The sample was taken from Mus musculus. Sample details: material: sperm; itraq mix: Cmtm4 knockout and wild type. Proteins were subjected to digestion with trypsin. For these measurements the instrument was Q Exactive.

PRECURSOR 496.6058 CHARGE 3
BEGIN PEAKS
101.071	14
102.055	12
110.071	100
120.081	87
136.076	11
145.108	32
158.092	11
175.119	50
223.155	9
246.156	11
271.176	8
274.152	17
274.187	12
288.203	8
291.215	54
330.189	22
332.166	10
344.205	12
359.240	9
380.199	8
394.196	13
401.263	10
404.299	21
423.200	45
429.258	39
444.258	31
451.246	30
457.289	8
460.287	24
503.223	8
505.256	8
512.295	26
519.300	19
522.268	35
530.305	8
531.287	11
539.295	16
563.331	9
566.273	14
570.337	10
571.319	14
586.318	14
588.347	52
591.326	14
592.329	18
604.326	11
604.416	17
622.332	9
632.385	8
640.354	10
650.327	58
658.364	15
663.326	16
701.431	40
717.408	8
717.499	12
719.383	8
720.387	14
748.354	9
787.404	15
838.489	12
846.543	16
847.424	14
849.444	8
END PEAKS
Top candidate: (itraq4)-YDVQHLQTALR, 99%
Mods: an iTRAQ 4-plex tag on the N-terminus
Calculated mass: 1486.8014 Da
Error: -3.9 ppm
Share of listed intensity explained: 43%
Protein: Golgi SNAP receptor complex member 2 (Gosr2, O35166)
Protein positions: 75-85
Neutral mass: 1486.796 Da
Order not fixed by the main ion series: Y1-D2
Peaks accounted for:
* 110.071 = imm H
* 650.327 = b4
* 588.347 = y5
* 175.119 = y1
* 423.200 = b2
* 701.431 = y6
* 522.268 = b3
* 145.108 = tag ion
* 460.287 = y4
* 101.071 = imm Q
* 571.319 = y5-NH3
* 394.196 = b5(2+)
* 838.489 = y7
* 158.092 = y1-NH3
* 136.076 = imm Y
* 570.337 = y5-H2O
* 622.332 = a4
* 359.240 = y3
* 271.176 = y2-NH3
* 288.203 = y2